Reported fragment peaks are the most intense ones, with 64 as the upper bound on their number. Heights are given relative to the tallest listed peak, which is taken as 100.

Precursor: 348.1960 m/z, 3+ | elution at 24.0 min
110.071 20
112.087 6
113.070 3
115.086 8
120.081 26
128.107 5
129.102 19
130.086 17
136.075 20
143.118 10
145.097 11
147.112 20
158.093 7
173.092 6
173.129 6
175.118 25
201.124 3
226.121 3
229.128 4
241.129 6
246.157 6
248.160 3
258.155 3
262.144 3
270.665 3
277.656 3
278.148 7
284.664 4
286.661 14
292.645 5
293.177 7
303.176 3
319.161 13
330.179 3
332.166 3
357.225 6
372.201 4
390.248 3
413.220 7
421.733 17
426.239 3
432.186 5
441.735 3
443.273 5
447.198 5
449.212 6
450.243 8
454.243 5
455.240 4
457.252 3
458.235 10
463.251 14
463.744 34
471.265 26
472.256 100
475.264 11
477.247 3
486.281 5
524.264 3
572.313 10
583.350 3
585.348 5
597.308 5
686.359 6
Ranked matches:
#1 VTRNPQTAR, secure, 99%
Chemical formula: C42H75N17O14 | Explained intensity: 59% | Precursor neutral mass: 1041.566 Da
Peak labels:
| m/z | ion |
|---|---|
| 472.256 | y8^2 |
| 463.744 | y8-NH3^2 |
| 471.265 | b4 |
| 175.118 | y1 |
| 421.733 | y7^2 |
| 463.251 | y8-H2O^2 |
| 286.661 | y5^2 |
| 475.264 | y4 |
| 145.097 | TA-CO internal |
| 572.313 | y5 |
| 458.235 | y4-NH3 |
| 278.148 | y5-NH3^2 |
| 413.220 | y7-NH3^2 |
| 158.093 | y1-NH3 |
| 173.129 | a2 |
| 357.225 | b3 |
| 686.359 | y6 |
| 112.087 | imm(R-NH3) |
| 246.157 | y2 |
| 173.092 | TA internal |
| 443.273 | a4 |
| 454.243 | b4-NH3 |
| 372.201 | TRN internal |
| 229.128 | y2-NH3 |
| 284.664 | b5^2 |
| 201.124 | b2 |
| 226.121 | PQ internal |
| 277.656 | y5-H2O^2 |
| 258.155 | TR internal |
| 330.179 | y3-NH3 |
| 457.252 | y4-H2O |

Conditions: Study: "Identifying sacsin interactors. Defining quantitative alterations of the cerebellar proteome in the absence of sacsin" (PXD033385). Species listed for the study: Homo sapiens and Mus musculus. Conditions of this sample: strain: C57BL/6; material: cerebellum; genotype: wild type; extract: whole tissue lysate (8 M urea); method: Orbitrap Exploris 480. The protease here was trypsin. The peptide ions were fragmented by HCD.